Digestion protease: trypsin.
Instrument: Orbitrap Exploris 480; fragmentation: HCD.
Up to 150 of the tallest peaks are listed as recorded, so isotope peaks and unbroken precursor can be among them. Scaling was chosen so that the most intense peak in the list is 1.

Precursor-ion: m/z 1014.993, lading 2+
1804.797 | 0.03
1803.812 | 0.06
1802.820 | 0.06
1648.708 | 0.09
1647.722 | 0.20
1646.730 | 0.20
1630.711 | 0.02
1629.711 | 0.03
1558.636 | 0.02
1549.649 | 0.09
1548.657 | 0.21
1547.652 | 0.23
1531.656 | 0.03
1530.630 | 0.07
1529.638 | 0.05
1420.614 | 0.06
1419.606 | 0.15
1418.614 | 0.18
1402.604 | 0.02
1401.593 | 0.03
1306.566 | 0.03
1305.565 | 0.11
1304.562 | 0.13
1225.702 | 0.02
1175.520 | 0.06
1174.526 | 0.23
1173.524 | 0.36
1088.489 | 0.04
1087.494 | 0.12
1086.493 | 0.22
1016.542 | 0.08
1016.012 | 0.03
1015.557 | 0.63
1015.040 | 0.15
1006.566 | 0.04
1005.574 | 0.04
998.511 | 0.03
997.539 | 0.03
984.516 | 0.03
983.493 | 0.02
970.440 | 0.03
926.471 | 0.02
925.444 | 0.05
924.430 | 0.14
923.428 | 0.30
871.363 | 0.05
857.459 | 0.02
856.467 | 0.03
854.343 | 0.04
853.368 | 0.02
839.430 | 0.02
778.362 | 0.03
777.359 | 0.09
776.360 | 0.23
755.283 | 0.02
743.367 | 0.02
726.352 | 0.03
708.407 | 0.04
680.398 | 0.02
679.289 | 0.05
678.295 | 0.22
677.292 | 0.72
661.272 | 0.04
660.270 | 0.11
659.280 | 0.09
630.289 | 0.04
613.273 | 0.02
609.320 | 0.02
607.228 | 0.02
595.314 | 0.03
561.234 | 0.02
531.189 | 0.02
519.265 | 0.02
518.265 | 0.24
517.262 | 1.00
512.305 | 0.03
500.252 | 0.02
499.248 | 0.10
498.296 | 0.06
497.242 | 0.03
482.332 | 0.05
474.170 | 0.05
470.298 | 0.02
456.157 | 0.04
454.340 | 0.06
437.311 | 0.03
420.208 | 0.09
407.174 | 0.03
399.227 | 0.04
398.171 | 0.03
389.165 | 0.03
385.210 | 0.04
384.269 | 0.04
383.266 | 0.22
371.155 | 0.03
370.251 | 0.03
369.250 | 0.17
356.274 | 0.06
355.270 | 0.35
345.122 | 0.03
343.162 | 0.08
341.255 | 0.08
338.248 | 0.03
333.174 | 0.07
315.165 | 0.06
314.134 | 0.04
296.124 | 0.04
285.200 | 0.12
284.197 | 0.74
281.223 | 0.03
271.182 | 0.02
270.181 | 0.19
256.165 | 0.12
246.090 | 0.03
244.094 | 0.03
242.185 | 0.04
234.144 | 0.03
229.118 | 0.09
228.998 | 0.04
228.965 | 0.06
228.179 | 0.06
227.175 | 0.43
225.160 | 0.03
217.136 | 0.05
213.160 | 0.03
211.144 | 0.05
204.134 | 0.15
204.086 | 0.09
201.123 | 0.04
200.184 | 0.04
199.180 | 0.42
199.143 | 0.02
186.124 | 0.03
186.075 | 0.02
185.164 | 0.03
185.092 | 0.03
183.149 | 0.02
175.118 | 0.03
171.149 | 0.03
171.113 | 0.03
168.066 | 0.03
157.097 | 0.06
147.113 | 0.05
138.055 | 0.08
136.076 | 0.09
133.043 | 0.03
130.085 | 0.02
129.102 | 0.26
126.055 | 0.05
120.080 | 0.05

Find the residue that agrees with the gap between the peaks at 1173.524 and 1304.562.
The gap comes to 131.038. The residue that fits is methionine (M), residue mass 131.040.

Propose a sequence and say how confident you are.
ILGVVENMSYFVC(cam)PSEGK (very high, 99%)

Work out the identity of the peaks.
{"120.080": "immonium F", "129.102": "y1-H2O", "130.085": "y1-NH3", "133.043": "immonium C(cam)", "136.076": "immonium Y", "147.113": "y1", "157.097": "int. GV", "171.113": "int. LG", "171.149": "int. VV-CO", "185.092": "int. PS", "186.124": "y2-H2O", "199.143": "int. VV", "199.180": "a2", "200.184": "a2 M+1", "201.123": "int. VE-CO", "204.134": "y2", "227.175": "b2", "228.179": "b2 M+1", "229.118": "int. VE", "244.094": "int. EN", "246.090": "int. NM", "256.165": "int. GVV", "270.181": "int. LGV", "271.182": "int. LGV M+1", "284.197": "b3", "285.200": "b3 M+1", "296.124": "int. PSE-H2O", "314.134": "int. PSE", "315.165": "y3-H2O", "333.174": "y3", "343.162": "int. VEN", "345.122": "int. C(cam)PS", "355.270": "a4", "356.274": "a4 M+1", "369.250": "int. LGVV", "370.251": "int. LGVV M+1", "371.155": "int. PSEG", "383.266": "b4", "384.269": "b4 M+1", "385.210": "int. GVVE", "398.171": "int. SYF", "407.174": "int. FVC(cam)", "420.208": "y4", "454.340": "a5", "482.332": "b5", "497.242": "int. SYFV", "499.248": "y5-H2O", "500.252": "y5-H2O M+1", "517.262": "y5", "518.265": "y5 M+1", "519.265": "y5 M+2", "659.280": "y6-H2O", "660.270": "y6-NH3", "661.272": "y6-NH3 M+1", "677.292": "y6", "678.295": "y6 M+1", "776.360": "y7", "777.359": "y7 M+1", "778.362": "y7 M+2", "839.430": "b8-NH3", "856.467": "b8", "923.428": "y8", "924.430": "y8 M+1", "926.471": "b9-NH3", "1086.493": "y9", "1087.494": "y9 M+1", "1088.489": "y9 M+2", "1173.524": "y10", "1174.526": "y10 M+1", "1175.520": "y10 M+2", "1304.562": "y11", "1305.565": "y11 M+1", "1306.566": "y11 M+2", "1401.593": "y12-NH3", "1402.604": "y12-NH3 M+1", "1418.614": "y12", "1419.606": "y12 M+1", "1420.614": "y12 M+2", "1529.638": "y13-H2O", "1530.630": "y13-NH3", "1547.652": "y13", "1548.657": "y13 M+1", "1549.649": "y13 M+2", "1646.730": "y14", "1647.722": "y14 M+1", "1802.820": "y16", "1803.812": "y16 M+1"}